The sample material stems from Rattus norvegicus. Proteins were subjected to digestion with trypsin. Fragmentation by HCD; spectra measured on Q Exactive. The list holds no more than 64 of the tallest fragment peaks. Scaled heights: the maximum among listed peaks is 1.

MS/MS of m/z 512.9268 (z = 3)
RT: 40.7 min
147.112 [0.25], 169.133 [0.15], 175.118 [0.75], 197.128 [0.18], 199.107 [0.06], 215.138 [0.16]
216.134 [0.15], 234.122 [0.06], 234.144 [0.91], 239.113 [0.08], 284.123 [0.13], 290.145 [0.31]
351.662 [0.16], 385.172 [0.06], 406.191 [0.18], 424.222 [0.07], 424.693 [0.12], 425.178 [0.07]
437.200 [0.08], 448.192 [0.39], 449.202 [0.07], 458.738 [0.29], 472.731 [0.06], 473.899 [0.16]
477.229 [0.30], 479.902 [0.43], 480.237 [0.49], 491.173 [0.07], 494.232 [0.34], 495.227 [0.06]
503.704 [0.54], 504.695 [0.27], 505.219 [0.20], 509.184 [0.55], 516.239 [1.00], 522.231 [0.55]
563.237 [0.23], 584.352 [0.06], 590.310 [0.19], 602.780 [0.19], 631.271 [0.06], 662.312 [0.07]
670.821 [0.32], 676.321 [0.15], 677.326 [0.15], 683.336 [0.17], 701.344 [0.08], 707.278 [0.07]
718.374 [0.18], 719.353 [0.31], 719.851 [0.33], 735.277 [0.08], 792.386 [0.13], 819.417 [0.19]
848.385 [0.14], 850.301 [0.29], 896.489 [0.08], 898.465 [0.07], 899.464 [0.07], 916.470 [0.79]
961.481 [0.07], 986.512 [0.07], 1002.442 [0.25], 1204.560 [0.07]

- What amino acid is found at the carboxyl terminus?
  K (lysine).

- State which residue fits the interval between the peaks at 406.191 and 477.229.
  The spacing comes out at 71.038. That corresponds to alanine (A), residue mass 71.037.

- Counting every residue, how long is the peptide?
  Number of residues: 15.

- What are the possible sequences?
  VPGETHPTQLAGDSK - 99%

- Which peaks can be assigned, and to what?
  147.112: y1, 169.133: a2, 197.128: b2, 216.134: y2-H2O, 234.144: y2, 284.123: internal-PGE, 385.172: internal-PGET, 406.191: y4, 425.178: internal-GETH, 458.738: y9++, 477.229: y5, 479.902: y14+++, 480.237: y14+++ iso1, 522.231: internal-PGETH, 590.310: y6, 662.312: y13-NH3++, 670.821: y13++, 701.344: y7-NH3, 718.374: y7, 719.353: y14++, 719.851: y14++ iso1, 819.417: y8, 898.465: y9-H2O, 899.464: y9-H2O iso1, 916.470: y9